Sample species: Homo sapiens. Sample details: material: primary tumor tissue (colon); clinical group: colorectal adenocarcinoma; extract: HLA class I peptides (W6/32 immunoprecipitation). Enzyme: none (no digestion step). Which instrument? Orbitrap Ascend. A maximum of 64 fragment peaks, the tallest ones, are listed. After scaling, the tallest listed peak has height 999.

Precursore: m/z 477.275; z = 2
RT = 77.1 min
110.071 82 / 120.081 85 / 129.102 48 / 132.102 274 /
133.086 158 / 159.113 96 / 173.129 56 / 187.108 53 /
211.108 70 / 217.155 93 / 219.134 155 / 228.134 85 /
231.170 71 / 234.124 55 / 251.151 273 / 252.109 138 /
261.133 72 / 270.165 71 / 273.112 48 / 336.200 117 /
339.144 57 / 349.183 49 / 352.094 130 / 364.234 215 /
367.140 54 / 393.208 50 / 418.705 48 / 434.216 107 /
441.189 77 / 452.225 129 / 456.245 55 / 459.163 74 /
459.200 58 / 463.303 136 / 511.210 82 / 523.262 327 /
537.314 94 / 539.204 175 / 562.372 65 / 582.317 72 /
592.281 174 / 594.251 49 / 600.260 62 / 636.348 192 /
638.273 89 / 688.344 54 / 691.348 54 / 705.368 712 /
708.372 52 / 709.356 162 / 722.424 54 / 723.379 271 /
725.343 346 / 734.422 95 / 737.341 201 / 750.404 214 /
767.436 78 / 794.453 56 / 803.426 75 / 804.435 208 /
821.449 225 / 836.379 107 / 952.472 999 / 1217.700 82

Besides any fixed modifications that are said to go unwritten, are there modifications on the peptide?
No, there is none to report.

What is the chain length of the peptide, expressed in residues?
The peptide has 9 residues.

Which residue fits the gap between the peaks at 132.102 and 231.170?
The gap amounts to 99.068; the matching residue is valine (V) at residue mass 99.068.

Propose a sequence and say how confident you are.
NHSLAISVI
P(correct): 99%

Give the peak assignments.
705.368 b7-H2O; 523.262 b5; 132.102 y1; 723.379 b7; 804.435 b8-H2O; 636.348 b6; 252.109 b2; 452.225 b4; 434.216 b4-H2O; 110.071 immonium H; 231.170 y2; 339.144 b3